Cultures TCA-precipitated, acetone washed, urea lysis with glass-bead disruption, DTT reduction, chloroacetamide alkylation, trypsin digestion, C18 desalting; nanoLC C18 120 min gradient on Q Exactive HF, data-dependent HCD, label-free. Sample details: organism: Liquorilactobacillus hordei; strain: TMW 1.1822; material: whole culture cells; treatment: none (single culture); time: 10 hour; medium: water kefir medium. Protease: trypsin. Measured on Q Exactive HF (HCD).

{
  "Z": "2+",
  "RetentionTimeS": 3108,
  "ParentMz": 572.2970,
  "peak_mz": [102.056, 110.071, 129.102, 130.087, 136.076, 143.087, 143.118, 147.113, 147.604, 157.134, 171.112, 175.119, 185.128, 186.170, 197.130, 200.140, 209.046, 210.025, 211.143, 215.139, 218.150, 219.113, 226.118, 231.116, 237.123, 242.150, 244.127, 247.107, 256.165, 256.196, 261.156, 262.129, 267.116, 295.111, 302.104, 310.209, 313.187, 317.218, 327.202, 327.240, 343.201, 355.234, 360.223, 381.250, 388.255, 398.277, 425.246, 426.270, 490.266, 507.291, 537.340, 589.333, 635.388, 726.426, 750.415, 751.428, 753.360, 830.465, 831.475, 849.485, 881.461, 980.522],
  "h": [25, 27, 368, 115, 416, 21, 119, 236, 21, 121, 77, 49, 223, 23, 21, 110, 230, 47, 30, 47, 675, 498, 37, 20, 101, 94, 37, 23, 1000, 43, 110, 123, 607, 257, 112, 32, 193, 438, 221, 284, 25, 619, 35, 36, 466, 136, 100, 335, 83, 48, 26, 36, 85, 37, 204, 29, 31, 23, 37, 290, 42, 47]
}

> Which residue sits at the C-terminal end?
That is lysine (K).

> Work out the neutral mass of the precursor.
The expression (m/z − 1.00728) × 2 evaluates to 1142.579 Da.

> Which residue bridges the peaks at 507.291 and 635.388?
It works out to 128.097, which fits lysine (K) (residue mass 128.095).

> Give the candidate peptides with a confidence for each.
YMVDKFVNK
Confidence: almost certain

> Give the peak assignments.
267.116 is a2 | 136.076 is imm(Y) | 129.102 is y1-H2O | 849.485 is y7 | 295.111 is b2 | 147.113 is y1 | 750.415 is y6 | 130.087 is y1-NH3 | 261.156 is y2 | 425.246 is y7++ | 635.388 is y5 | 490.266 is y4-NH3 | 507.291 is y4 | 980.522 is y8 | 244.127 is y2-NH3 | 831.475 is y7-H2O | 360.223 is y3 | 343.201 is y3-NH3